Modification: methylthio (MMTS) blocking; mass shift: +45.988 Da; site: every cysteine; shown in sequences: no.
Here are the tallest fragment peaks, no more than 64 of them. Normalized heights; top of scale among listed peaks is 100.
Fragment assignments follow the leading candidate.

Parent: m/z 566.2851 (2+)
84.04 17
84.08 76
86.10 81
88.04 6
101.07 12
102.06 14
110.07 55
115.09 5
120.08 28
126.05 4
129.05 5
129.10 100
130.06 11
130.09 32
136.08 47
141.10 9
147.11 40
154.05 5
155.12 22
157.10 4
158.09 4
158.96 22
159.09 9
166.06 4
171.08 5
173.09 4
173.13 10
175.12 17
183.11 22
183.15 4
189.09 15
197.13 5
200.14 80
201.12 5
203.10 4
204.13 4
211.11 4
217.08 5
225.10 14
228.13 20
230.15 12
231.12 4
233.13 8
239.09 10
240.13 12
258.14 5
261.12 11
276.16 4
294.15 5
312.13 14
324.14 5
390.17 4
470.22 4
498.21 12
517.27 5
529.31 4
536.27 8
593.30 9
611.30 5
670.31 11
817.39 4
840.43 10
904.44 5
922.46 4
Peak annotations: 84.08 immonium K-NH3 | 86.10 immonium L/I | 110.07 immonium H | 129.10 y1-H2O+ | 130.09 y1-NH3+ | 147.11 y1+ | 159.09 immonium W | 200.14 a2+ | 211.11 b2-NH3+ | 228.13 b2+ | 230.15 y2-CH4SO+ | 261.12 b5-H2O++ | 294.15 y2+ | 312.13 int. SSH | 498.21 int. SSHW | 529.31 y4-CH4SO+ | 593.30 y4+ | 817.39 y6+ | 840.43 y7-CH4SO+ | 904.44 y7+
Peptide call: NLSSHWLM(ox)K (95%)
Molecular formula: C50H78N14O14S
Backbone bonds with an ion: 5 of 8
Source protein: Thymocyte nuclear protein 1 (THYN1, Q9P016)
Location: 52-60
Species: Homo sapiens
Neutral mass: 1130.556 Da
Residues the ladder does not order: N1-L2, S4-H5, W6-L7

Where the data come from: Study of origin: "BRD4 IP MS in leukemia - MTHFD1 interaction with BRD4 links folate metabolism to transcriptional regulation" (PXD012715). Sample: Homo sapiens. Conditions of this sample: strain: MV4-11; material: nuclear extract of leukemia cells; treatment: anti-BRD4 pull-down; extract: BRD4 immunopurification, on-bead digest. Proteolytic enzyme: trypsin. Run on Q Exactive, fragmented with HCD.